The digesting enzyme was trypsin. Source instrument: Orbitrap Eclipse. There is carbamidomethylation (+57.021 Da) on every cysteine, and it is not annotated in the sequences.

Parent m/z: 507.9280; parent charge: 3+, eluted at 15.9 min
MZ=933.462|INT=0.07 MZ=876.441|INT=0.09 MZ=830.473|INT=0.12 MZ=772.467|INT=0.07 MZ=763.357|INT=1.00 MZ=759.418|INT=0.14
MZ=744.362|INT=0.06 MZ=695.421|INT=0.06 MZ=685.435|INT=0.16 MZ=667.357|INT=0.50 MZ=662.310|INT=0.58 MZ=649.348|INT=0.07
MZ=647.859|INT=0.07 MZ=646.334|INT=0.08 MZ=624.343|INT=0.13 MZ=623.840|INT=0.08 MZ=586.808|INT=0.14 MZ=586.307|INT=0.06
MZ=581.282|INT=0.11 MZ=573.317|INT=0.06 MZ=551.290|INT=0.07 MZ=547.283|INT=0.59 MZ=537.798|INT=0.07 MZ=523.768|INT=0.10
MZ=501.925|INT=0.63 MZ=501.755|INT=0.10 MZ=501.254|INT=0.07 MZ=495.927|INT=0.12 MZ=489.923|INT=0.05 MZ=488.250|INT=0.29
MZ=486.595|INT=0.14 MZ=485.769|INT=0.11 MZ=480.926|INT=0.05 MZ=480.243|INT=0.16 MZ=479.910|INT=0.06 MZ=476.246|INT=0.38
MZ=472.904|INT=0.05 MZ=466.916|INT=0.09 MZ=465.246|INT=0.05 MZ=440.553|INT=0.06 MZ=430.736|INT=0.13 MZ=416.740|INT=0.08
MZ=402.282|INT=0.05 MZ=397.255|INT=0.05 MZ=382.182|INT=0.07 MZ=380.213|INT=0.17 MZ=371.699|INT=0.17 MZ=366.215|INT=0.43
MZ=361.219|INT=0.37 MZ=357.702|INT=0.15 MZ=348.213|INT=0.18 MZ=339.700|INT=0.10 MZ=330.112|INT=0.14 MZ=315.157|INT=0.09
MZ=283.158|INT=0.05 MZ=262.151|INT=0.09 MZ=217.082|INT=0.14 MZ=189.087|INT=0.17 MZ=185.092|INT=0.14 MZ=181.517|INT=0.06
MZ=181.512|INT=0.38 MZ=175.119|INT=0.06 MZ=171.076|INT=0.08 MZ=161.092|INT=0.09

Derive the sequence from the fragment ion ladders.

Precursor (3+) at m/z 507.9280: neutral mass 1520.762 Da.

Starting from water plus a proton (19.018), the y series reads from the C-terminus:
y1 175.119: +156.101 = R
y2 262.151: +87.032 = S
y3 361.219: +99.068 = V
y4 476.246: +115.027 = D
y5 547.283: +71.037 = A
y6 662.310: +115.027 = D
y7 763.357: +101.047 = T
y8 876.441: +113.084 = L/I
y9 933.462: +57.021 = G
Last y ion to MH+: 588.31 = residues left unassigned

b series, N-terminal residue first, counted from a proton (1.007):
b 646.334: +645.327 = residues left unassigned
b 759.418: +113.084 = L/I

The steps fix [gap 588.31]GLTDADVSR, where a mass stands for residues that they leave open. Mass does not tell L from I, so L stands for either.

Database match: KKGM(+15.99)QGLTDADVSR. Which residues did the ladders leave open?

KKGM(+15.99)Q weighs 588.305, for the gap of 588.31.
Peptide mass: 1520.762 Da (calculated).

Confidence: secure
Labelled peaks: y1 (175.119), internal TD-CO (189.087), internal TD (217.082), y2 (262.151), b6-NH3++ (315.157), y3 (361.219), b7-NH3++ (371.699), b7++ (380.213), y7++ (382.182), b4-CH4SO (397.255), b8++ (430.736), y4 (476.246), prec-CH4SO+++ (486.595), b9++ (488.250), prec-H2O+++ (501.925), b10++ (523.768), y5 (547.283), b11++ (581.282), b6 (646.334), y6 (662.310), b7-CH4SO (695.421), b7 (759.418), y7 (763.357), y8 (876.441), y9 (933.462)